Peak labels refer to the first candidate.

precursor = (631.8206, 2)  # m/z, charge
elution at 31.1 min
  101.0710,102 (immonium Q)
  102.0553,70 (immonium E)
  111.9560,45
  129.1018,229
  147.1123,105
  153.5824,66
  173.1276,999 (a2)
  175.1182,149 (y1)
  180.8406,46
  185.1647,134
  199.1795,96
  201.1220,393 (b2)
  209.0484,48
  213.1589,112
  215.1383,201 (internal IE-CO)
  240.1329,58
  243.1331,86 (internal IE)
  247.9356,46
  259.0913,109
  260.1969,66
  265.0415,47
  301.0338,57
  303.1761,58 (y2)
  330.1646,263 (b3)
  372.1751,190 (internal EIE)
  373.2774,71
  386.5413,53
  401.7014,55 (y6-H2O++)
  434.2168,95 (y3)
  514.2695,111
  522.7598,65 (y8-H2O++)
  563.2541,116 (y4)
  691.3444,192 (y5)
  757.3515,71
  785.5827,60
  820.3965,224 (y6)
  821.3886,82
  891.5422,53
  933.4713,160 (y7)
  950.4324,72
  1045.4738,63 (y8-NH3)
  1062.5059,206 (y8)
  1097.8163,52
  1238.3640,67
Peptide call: SIEIEKEMQR (99%)
Elemental formula: C52H91N15O19S | Cleavages seen: 8 of 9 | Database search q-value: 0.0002 | Protein match: Cation efflux system protein CzcA (czcA, A0A0K2GDU9) | Species: Nitrospira moscoviensis | Order not shown by the fragments: S1-I2

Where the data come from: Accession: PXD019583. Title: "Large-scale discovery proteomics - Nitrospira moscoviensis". The specimen is from Nitrospira moscoviensis. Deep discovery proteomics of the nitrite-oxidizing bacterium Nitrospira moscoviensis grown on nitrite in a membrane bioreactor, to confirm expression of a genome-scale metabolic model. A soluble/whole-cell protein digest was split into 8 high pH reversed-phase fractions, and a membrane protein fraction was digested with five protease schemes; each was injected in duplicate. Protein cleavage by trypsin. These spectra were measured on Q Exactive.